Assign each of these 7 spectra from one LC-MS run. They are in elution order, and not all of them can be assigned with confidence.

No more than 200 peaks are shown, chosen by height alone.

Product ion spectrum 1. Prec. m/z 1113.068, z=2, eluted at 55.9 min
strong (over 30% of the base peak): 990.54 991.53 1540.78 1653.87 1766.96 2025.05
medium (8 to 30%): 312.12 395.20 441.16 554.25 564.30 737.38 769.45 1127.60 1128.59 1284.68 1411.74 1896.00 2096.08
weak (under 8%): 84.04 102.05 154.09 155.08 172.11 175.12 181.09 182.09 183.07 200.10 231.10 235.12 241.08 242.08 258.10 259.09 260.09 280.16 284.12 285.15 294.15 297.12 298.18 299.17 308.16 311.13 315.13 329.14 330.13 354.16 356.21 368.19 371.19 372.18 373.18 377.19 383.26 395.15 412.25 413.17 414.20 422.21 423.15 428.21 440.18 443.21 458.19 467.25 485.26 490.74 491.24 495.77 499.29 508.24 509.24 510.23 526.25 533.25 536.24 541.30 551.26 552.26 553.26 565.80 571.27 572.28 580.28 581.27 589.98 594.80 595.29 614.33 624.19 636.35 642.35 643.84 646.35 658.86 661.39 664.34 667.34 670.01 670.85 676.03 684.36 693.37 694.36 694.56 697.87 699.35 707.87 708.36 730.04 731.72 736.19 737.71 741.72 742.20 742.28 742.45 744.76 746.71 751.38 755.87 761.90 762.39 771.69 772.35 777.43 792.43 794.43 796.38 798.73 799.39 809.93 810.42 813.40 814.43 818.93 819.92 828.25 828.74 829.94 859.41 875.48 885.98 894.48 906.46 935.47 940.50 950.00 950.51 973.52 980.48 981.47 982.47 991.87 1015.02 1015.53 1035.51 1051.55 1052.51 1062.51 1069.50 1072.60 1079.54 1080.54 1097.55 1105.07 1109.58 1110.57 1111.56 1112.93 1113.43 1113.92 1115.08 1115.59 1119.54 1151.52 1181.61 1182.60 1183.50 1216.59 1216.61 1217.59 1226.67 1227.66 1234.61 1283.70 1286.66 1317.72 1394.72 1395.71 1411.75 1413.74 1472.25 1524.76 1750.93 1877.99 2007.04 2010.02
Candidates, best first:
1) QAEELLEQGVHPTVIANGYR via the M+1 peak (99%)
Modified residues: none; Protein's organism: Cuniculiplasma divulgatum; Neutral mass: 2224.121 Da (M+1 peak); Stretches of unproven order: P12-T13, A16-N17, G18-Y19
Fragment annotation: 172.11 a2 | 175.12 y1 | 182.09 b2-18 | 183.07 b2-17 | 200.10 b2 | 235.12 internal HP | 241.08 internal EE-18 | 259.09 internal EE | 260.09 internal EE 13C | 280.16 internal PTV-18 | 285.15 internal QGV | 298.18 internal PTV | 299.17 internal IAN | 311.13 b3-18 | 312.12 b3-17 | 315.13 internal EQG | 329.14 b3 | 330.13 internal AEE | 354.16 internal EEL-18 | 372.18 internal EEL | 373.18 internal EEL 13C | 377.19 y3-18 | 395.20 y3 | 414.20 internal EQGV | 422.21 internal QGVH | 428.21 internal LEQG | 440.18 b4-18 | 441.16 b4-17 | 458.19 b4 | 485.26 internal EELL | 491.24 y4-18 | 553.26 b5-18 | 554.25 b5-17 | 564.30 y10(2+) | 571.27 b5 | 572.28 b5 13C | 580.28 y5 | 642.35 y12(2+) | 667.34 b6-17 | 684.36 b6 | 693.37 y6 | 697.87 y13-17(2+) | 761.90 y14-18(2+) | 762.39 y14-17(2+) | 792.43 y7 | 796.38 b7-17 | 813.40 b7 | 814.43 b15-17(2+) | 818.93 y15-17(2+) | 875.48 y8-18 | 906.46 b17-18(2+) | 935.47 b18-17(2+) | 973.52 y9-17 | 980.48 b9-18 | 981.47 b9-18 13C | 982.47 b9-18 13C2 | 990.54 y9 | 1079.54 b10-18 | 1080.54 b10-18 13C | 1097.55 b10 | 1109.58 y10-18 | 1110.57 y10-18 13C | 1127.60 y10 | 1216.59 b11-18 | 1217.59 b11-18 13C | 1226.67 y11 | 1234.61 b11 | 1283.70 y12 | 1394.72 y13-17 | 1395.71 y13-17 13C | 1411.75 y13 | 1540.78 y14 | 1653.87 y15 | 1766.96 y16 | 1877.99 y17-18 | 1896.00 y17 | 2007.04 y18-18 | 2025.05 y18 | 2096.08 y19

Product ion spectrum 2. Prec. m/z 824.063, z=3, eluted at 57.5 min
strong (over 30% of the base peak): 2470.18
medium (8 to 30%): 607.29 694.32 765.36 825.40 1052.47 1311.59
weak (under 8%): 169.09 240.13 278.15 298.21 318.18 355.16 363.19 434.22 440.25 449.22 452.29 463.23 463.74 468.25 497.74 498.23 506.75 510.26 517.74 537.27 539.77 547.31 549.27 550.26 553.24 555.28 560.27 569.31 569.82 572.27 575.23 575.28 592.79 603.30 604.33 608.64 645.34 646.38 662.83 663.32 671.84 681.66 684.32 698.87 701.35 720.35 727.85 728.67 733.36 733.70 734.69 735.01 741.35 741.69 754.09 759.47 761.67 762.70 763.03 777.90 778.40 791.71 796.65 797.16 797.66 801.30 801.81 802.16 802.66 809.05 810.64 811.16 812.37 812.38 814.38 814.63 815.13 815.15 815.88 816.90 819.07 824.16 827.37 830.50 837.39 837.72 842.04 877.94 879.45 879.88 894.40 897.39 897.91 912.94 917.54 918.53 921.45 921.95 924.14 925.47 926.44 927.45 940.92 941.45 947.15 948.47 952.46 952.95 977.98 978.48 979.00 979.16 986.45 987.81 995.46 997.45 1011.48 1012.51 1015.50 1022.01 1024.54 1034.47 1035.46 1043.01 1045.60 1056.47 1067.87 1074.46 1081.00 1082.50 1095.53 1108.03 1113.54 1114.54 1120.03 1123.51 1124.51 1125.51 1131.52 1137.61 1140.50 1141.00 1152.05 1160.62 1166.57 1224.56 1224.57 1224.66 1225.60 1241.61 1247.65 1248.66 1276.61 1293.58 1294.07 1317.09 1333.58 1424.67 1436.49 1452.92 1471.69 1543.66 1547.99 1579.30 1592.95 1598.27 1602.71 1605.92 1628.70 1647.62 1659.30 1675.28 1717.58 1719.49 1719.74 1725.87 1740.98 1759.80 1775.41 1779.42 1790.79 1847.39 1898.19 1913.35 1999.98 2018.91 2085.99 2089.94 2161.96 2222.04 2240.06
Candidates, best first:
1) VIPAADLSEQISTAGTEASGTGNMK and a sodium ion in place of a proton (+21.982 Da), position not fixed by the fragments (90%)
Protein's organism: Oryctolagus cuniculus; Neutral mass: 2469.167 Da
Fragment annotation: 278.15 y2 | 355.16 internal PAAD | 449.22 y4 | 452.29 b5 | 468.25 internal PAADL | 498.23 y10(2+) | 517.74 y11-18(2+) | 550.26 y5 | 555.28 internal PAADLS | 607.29 y6 | 694.32 y7 | 765.36 y8 | 894.40 y9 | 995.46 y10 | 1034.47 y11-18 | 1035.46 y11-17 | 1052.47 y11 | 1081.00 y22(2+) | 1123.51 y12 | 1124.51 y12 13C | 1125.51 y12 13C2 | 1224.56 y13 | 1293.58 y14-18 | 1311.59 y14 | 1424.67 y15 | 1790.79 y18 | 2018.91 y20 | 2089.94 y21 | 2470.18 precursor

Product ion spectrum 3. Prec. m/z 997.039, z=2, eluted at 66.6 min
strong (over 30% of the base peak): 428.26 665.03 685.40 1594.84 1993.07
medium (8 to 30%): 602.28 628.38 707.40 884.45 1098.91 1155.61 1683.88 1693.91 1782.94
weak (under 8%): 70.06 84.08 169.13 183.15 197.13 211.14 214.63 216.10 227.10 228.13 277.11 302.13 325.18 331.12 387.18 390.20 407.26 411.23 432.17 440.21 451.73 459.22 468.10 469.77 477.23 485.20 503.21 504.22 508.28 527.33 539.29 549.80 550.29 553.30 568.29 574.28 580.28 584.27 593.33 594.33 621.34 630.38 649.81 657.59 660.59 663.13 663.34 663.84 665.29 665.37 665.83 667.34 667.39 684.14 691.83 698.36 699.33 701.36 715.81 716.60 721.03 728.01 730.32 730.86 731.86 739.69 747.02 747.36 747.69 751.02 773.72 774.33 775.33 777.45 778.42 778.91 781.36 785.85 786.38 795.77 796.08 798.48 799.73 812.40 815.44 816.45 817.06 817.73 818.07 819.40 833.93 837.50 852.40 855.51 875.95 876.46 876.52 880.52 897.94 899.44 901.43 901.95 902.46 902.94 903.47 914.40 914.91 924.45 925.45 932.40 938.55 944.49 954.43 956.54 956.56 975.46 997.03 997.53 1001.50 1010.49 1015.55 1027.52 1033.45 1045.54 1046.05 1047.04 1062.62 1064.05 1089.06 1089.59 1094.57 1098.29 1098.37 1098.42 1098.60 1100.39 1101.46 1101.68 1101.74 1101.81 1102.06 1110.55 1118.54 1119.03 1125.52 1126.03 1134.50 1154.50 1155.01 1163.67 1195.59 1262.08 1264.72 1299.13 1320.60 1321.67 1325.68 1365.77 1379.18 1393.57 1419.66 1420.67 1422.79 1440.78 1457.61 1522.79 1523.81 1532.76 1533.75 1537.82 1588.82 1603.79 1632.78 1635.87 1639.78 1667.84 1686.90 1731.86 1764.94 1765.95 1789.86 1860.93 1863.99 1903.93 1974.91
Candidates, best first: no confident match
Neutral mass: 1992.063 Da

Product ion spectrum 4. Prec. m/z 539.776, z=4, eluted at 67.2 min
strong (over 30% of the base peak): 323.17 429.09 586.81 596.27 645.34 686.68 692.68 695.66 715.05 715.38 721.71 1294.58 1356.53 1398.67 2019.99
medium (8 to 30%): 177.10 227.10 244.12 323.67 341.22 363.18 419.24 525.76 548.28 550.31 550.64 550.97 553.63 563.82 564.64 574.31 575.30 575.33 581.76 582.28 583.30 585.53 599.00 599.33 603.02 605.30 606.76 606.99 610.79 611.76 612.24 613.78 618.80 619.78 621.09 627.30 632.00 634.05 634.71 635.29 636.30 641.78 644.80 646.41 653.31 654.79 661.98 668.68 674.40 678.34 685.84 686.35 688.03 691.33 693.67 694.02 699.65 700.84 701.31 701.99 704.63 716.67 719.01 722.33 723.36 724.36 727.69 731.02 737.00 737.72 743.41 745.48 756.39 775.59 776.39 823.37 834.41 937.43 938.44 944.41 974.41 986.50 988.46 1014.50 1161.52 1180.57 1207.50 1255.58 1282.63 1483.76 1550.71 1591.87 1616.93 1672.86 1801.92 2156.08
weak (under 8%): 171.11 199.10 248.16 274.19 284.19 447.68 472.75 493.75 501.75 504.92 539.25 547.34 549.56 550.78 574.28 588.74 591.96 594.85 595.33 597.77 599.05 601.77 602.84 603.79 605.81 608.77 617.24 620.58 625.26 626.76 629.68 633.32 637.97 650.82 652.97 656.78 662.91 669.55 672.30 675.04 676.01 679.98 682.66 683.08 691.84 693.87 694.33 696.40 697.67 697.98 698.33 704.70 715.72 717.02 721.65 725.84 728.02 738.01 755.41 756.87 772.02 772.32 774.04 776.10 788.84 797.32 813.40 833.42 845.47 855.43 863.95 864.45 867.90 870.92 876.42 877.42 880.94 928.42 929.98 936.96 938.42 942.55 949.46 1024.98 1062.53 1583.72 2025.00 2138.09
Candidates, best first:
1) VAIQLNDTHPSLAIPELMR with a calcium ion in place of two protons (+37.947 Da); the site is not settled (40%)
2) other (60%)
Neutral mass: 2155.075 Da
Fragment annotation: 284.19 b3 | 323.17 y5(2+) | 323.67 y5(2+) 13C | 419.24 y3 | 548.28 y4 | 563.82 y10(2+) | 582.28 y15(3+) | 645.34 y5 | 686.35 y18(3+) | 691.33 b13-17(2+) | 756.39 b14(2+) | 936.96 y16(2+) | 942.55 y8 | 1398.67 b13 | 2156.08 precursor

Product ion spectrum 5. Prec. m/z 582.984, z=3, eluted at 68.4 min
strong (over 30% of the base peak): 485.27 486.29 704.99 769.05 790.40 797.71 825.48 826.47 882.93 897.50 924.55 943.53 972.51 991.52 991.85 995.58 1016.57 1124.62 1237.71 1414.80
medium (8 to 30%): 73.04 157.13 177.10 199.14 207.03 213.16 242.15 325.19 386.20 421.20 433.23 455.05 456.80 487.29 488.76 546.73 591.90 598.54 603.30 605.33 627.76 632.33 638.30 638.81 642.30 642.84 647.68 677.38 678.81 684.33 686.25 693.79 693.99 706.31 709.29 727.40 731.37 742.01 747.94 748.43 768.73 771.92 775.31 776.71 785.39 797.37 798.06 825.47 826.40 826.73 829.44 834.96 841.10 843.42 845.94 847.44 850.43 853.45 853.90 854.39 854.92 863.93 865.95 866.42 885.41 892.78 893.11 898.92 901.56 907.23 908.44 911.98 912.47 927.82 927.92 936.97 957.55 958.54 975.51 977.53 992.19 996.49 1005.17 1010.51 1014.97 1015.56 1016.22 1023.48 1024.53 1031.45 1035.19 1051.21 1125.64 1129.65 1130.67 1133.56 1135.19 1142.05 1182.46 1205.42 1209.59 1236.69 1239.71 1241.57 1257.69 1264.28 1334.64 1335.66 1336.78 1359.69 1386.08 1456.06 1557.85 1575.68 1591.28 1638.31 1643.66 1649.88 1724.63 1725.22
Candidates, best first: unassigned
Neutral mass: 1745.930 Da

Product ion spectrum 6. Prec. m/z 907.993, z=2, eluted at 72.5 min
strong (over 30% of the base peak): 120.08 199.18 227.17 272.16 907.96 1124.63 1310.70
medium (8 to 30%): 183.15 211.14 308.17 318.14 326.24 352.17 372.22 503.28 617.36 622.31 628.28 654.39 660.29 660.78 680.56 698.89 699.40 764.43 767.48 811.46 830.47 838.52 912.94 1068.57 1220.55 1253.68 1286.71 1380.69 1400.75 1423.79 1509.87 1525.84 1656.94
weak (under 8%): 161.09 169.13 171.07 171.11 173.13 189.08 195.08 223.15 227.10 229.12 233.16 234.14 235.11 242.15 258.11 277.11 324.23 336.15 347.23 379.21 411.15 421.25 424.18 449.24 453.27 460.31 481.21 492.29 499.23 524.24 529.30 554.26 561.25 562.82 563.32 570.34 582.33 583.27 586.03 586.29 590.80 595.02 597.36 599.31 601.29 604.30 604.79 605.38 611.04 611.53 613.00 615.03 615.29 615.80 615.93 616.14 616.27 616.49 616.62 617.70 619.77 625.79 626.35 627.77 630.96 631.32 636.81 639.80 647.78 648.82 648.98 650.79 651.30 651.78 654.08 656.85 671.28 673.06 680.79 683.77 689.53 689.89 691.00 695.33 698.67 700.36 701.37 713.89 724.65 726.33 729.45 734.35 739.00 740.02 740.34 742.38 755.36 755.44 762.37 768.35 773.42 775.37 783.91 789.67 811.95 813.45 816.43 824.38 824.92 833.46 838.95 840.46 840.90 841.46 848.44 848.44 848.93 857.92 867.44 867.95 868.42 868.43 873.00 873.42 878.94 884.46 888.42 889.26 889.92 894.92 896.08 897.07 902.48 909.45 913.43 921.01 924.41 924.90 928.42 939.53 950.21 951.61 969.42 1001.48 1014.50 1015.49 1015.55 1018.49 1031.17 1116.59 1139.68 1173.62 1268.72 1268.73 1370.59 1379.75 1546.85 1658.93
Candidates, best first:
1) LPVQDVYSITGIGTVPVG (30%)
2) other (70%)
Neutral mass: 1813.971 Da
Fragment annotation: 183.15 a2 | 211.14 b2 | 272.16 y3 | 529.30 y6 | 884.46 b8-18 | 1015.55 b9 | 1116.59 b10 | 1173.62 b11 | 1286.71 b12 | 1525.84 b15-18

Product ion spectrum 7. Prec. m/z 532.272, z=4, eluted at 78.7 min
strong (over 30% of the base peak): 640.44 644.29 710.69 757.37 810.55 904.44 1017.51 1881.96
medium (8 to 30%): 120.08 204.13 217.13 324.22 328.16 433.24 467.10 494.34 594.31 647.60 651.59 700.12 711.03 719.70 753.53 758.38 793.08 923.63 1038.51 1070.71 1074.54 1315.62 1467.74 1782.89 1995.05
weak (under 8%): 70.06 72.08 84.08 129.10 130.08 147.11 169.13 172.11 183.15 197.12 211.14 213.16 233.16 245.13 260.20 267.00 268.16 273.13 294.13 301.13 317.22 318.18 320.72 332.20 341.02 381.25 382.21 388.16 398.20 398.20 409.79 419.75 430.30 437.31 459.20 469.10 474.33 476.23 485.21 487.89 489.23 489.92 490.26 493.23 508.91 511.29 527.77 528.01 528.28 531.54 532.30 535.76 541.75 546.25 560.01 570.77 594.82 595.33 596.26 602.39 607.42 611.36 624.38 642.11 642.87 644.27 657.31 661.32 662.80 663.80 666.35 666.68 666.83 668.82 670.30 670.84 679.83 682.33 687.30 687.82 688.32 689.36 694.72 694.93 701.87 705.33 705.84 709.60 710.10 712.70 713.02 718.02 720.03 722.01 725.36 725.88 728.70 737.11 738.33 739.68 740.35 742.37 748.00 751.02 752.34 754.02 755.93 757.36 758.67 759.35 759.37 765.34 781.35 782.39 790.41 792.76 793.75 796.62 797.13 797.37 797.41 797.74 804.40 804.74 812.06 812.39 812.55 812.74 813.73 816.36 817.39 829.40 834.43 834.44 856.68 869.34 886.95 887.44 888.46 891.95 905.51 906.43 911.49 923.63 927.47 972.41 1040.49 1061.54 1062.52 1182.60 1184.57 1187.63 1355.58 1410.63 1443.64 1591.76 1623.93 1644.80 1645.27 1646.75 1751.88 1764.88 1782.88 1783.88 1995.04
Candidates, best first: unassigned
Neutral mass: 2125.059 Da

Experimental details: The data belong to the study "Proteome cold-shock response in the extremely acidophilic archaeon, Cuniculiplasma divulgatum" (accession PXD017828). Species: Cuniculiplasma divulgatum. Conditions of this sample: strain: S5 (JCM 30642T); material: cells; medium: modified DSMZ medium 88. Proteins were proteolysed with trypsin.